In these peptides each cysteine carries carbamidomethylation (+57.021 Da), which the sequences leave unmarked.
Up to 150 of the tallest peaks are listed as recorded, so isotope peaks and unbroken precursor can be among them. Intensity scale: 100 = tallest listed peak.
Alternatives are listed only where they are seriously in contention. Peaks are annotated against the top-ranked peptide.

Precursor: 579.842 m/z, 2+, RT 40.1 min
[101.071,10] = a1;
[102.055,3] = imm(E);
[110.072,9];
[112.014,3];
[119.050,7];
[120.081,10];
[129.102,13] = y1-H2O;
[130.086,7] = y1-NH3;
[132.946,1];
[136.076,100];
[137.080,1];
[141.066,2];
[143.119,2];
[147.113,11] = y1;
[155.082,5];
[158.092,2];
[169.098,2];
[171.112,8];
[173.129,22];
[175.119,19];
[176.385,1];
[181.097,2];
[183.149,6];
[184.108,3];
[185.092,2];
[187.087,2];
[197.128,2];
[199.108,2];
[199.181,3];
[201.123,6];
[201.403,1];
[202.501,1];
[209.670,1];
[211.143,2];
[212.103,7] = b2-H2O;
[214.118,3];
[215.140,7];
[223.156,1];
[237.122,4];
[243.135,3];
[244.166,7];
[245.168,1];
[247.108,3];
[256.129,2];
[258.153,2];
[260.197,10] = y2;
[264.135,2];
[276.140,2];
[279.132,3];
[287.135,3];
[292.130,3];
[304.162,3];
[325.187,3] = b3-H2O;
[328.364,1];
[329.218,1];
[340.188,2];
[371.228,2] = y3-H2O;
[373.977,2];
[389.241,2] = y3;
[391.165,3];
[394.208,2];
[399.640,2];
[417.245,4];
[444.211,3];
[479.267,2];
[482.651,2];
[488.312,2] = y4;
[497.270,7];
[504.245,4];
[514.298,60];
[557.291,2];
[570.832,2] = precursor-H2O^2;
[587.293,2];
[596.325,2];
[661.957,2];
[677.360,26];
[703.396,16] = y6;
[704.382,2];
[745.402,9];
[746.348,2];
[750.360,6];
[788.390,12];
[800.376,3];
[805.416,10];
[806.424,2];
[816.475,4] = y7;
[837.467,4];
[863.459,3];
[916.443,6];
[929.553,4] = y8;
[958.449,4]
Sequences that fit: {"QTLITNVEIK": 0.90}
Mods: none
Chemical formula: C51H91N13O17
Bonds covered: 7 of 9
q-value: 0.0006
Source protein: DUF2271 domain-containing protein (TPE_0711, S5ZKW7)
Protein positions: 172-181
Observed mass: 1157.669 Da
Likely co-fragmented peptide: M[Oxidation]KDLYTYQYPIER/3 at m/z 579.28, with y1 175.119, b2 276.140, y2 304.162, b3 391.165, y3 417.245, y4 514.298, y5 677.360, y6 805.416

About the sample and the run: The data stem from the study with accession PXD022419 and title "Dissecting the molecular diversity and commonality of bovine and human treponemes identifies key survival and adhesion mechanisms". Sample details: organism: Treponema pedis; material: cell pellet. Proteolytic enzyme: trypsin. Run on Q Exactive.